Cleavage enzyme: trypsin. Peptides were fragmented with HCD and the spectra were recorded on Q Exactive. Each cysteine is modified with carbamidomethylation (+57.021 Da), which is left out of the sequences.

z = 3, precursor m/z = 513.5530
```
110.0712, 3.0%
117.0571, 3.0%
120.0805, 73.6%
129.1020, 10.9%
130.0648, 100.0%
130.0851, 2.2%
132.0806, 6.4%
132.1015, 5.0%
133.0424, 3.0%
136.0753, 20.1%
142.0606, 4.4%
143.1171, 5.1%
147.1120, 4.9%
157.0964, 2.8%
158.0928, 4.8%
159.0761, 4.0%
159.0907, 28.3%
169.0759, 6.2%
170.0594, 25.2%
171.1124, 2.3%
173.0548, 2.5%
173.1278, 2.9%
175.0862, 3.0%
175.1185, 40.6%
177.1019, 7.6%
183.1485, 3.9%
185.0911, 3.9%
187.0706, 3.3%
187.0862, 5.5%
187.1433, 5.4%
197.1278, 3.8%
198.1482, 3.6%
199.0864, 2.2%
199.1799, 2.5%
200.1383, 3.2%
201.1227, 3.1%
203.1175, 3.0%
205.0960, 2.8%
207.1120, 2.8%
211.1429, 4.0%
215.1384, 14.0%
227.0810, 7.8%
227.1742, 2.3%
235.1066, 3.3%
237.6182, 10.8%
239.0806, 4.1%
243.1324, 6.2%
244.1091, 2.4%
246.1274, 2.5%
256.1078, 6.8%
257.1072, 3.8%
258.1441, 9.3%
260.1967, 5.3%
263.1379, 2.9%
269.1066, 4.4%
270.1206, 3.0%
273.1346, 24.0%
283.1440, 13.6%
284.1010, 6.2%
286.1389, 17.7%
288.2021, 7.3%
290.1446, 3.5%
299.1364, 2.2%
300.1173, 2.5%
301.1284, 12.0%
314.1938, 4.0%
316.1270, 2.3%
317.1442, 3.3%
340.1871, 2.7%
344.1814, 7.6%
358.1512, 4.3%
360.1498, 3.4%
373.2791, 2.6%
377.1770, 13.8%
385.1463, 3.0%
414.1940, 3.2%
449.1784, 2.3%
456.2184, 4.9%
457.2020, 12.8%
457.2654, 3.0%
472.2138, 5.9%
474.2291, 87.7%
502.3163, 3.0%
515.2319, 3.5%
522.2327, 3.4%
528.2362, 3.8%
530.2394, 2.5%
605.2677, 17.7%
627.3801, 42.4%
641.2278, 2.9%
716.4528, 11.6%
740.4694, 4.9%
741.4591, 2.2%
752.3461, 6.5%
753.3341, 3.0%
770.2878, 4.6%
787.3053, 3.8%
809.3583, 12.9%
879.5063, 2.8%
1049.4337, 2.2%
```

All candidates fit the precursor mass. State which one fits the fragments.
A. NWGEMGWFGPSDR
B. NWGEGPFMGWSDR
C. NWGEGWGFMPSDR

C
How many b and y ions does each candidate match? 7 for A, 5 for B and 9 for C.

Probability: 98%
Ions assigned:
ion	m/z
y4+	474.2291
immonium F	120.0805
y1+	175.1185
immonium W	159.0907
a2+	273.1346
y5+	605.2677
y3+	377.1770
y7+	809.3583
y4-NH3+	457.2020
b2+	301.1284
y4++	237.6182
internal GF-CO	177.1019
b2-NH3+	284.1010
y4-H2O+	456.2184
y1-NH3+	158.0928
b7-NH3+	770.2878
b3+	358.1512
internal GE-CO	159.0761
internal PS	185.0911
y2+	290.1446
y3-NH3+	360.1498
internal GE	187.0706
internal GF	205.0960
internal PS-CO	157.0964
internal PSD	300.1173
internal WG	244.1091